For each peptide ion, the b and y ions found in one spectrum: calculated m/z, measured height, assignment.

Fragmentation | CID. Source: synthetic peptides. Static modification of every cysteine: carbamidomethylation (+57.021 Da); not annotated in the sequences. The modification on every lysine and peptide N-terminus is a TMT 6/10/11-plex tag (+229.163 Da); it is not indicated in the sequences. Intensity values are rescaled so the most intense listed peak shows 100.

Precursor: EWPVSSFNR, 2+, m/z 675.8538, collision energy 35
262.135: 1 = y(4)++, 289.162: 1 = y(2), 359.213: 62 = b(1), 403.711: 5 = y(7)++, 436.230: 4 = y(3),
496.751: 2 = y(8)++, 523.262: 5 = y(4), 545.292: 60 = b(2), 610.294: 10 = y(5), 642.345: 7 = b(3),
709.363: 5 = y(6), 741.413: 27 = b(4), 806.416: 100 = y(7), 828.445: 14 = b(5), 915.477: 11 = b(6),
992.495: 62 = y(8), 1062.546: 7 = b(7), 1176.589: 17 = b(8)

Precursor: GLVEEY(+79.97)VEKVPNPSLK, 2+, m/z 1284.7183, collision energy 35
376.276: 8 = y(1), 400.276: 2 = b(2), 489.360: 8 = y(2), 499.344: 5 = b(3), 576.392: 2 = y(3),
628.387: 8 = b(4), 670.937: 1 = y(8)++, 673.445: 32 = y(4), 735.458: 2 = y(9)++, 757.429: 4 = b(5),
787.488: 3 = y(5), 793.418: 1 = b(9)++, 842.952: 3 = b(10)++, 884.540: 100 = y(6), 906.507: 2 = y(11)++,
948.500: 4 = b(12)++, 983.609: 17 = y(7), 997.026: 1 = b(13)++, 1000.459: 5 = b(6), 1035.550: 1 = y(13)++,
1040.542: 1 = b(14)++, 1085.084: 3 = y(14)++, 1097.084: 1 = b(15)++, 1099.527: 4 = b(7), 1228.570: 17 = b(8),
1340.867: 8 = y(8), 1469.909: 2 = y(9), 1568.978: 3 = y(10), 1585.828: 23 = b(9), 1684.896: 62 = b(10),
1812.007: 2 = y(11), 1895.992: 13 = b(12), 1941.050: 1 = y(12)

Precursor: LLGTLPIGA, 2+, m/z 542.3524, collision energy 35
343.254: 2 = b(1), 357.213: 76 = y(4), 456.338: 2 = b(2), 470.297: 24 = y(5), 513.360: 1 = b(3),
614.407: 5 = b(4), 628.366: 1 = y(7), 727.492: 100 = b(5), 741.451: 2 = y(8), 937.628: 8 = b(7)

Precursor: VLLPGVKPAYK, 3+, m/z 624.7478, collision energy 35
329.239: 15 = b(1), 376.276: 6 = y(1), 442.323: 28 = b(2), 532.847: 23 = y(5)++, 539.339: 8 = y(2),
555.407: 48 = b(3), 583.407: 100 = b(7)++, 610.376: 6 = y(3), 659.418: 80 = y(8)++, 667.452: 6 = b(9)++,
707.429: 63 = y(4), 709.481: 4 = b(5), 715.960: 23 = y(9)++, 748.984: 4 = b(10)++, 772.502: 22 = y(10)++,
808.549: 6 = b(6), 1064.687: 2 = y(5), 1163.755: 3 = y(6), 1165.807: 1 = b(7), 1317.829: 4 = y(8)

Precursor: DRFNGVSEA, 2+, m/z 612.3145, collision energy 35
306.130: 4 = y(3), 345.197: 25 = b(1), 381.708: 12 = b(4)++, 410.219: 19 = b(5)++, 459.753: 27 = b(6)++,
501.298: 6 = b(2), 503.269: 45 = b(7)++, 567.791: 100 = b(8)++, 648.367: 3 = b(3), 723.331: 1 = y(7),
762.410: 4 = b(4), 819.431: 6 = b(5), 879.432: 28 = y(8), 918.500: 21 = b(6), 1005.531: 6 = b(7)

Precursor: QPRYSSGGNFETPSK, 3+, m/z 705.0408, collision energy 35
280.684: 6 = y(3)++, 306.195: 2 = b(3)++, 331.208: 3 = y(4)++, 358.229: 11 = b(1), 376.276: 17 = y(1),
431.243: 2 = b(5)++, 463.308: 15 = y(2), 474.759: 1 = b(6)++, 503.269: 2 = b(7)++, 531.780: 3 = b(8)++,
560.361: 90 = y(3), 588.802: 20 = b(9)++, 611.383: 2 = b(3), 626.822: 1 = y(10)++, 661.408: 39 = y(4),
662.336: 41 = b(10)++, 670.338: 2 = y(11)++, 726.857: 100 = b(11)++, 774.446: 1 = b(4), 777.381: 67 = b(12)++,
790.451: 13 = y(5), 861.478: 3 = b(5), 869.423: 11 = b(14)++, 878.447: 39 = y(14)++, 937.519: 5 = y(6),
948.510: 2 = b(6), 1005.531: 1 = b(7), 1051.562: 1 = y(7), 1062.553: 2 = b(8), 1176.596: 6 = b(9),
1323.664: 2 = b(10), 1452.707: 4 = b(11), 1553.755: 3 = b(12)

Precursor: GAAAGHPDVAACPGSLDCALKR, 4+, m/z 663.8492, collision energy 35
266.692: 1 = y(2)++, 347.695: 32 = b(6)++, 358.229: 3 = b(2), 396.222: 2 = b(7)++, 429.266: 7 = b(3),
438.768: 49 = y(5)++, 449.254: 2 = y(10)+++, 453.735: 66 = b(8)++, 496.281: 3 = y(6)++, 500.303: 14 = b(4),
503.269: 27 = b(9)++, 526.276: 1 = y(12)+++, 532.377: 1 = y(2), 538.788: 48 = b(10)++, 549.955: 1 = y(13)+++,
552.823: 3 = y(7)++, 557.324: 51 = b(5), 574.307: 32 = b(11)++, 582.978: 4 = y(14)+++, 596.339: 4 = y(8)++,
621.320: 4 = y(15)+++, 624.850: 7 = y(9)++, 645.461: 7 = y(3), 654.322: 64 = b(12)++, 673.377: 100 = y(10)++,
694.383: 89 = b(6), 699.357: 4 = y(17)+++, 718.365: 2 = y(18)+++, 731.359: 1 = b(14)++, 753.392: 70 = y(11)++,
765.723: 2 = y(20)+++, 774.875: 1 = b(15)++, 788.910: 91 = y(12)++, 791.436: 1 = b(7), 824.429: 96 = y(13)++,
826.759: 8 = b(21)+++, 831.417: 2 = b(16)++, 873.963: 50 = y(14)++, 876.529: 7 = y(5), 888.930: 19 = b(17)++,
931.477: 21 = y(15)++, 980.003: 89 = y(16)++, 991.556: 1 = y(6), 1005.531: 2 = b(9), 1076.569: 1 = b(10),
1345.746: 3 = y(10)

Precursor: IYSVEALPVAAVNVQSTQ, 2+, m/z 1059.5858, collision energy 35
343.254: 1 = b(1), 463.215: 3 = y(4), 506.318: 1 = b(2), 562.283: 1 = y(5), 593.350: 2 = b(3),
676.326: 7 = y(6), 692.418: 4 = b(4), 775.394: 5 = y(7), 821.461: 4 = b(5), 846.432: 7 = y(8),
892.498: 15 = b(6), 917.469: 9 = y(9), 1005.582: 100 = b(7), 1113.590: 76 = y(11), 1201.703: 12 = b(9),
1226.674: 8 = y(12), 1272.740: 9 = b(10), 1297.711: 2 = y(13), 1343.777: 7 = b(11), 1426.754: 2 = y(14),
1442.846: 13 = b(12), 1556.889: 2 = b(13), 1655.957: 5 = b(14), 1784.016: 2 = b(15)

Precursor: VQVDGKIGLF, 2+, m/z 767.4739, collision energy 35
329.239: 11 = b(1), 457.297: 17 = b(2), 543.340: 13 = b(6)++, 556.366: 12 = b(3), 599.882: 10 = b(7)++,
628.392: 13 = b(8)++, 671.393: 100 = b(4), 684.934: 21 = b(9)++, 728.414: 1 = b(5), 806.534: 2 = y(5),
863.555: 77 = y(6), 978.582: 22 = y(7), 1077.651: 7 = y(8), 1205.709: 7 = y(9)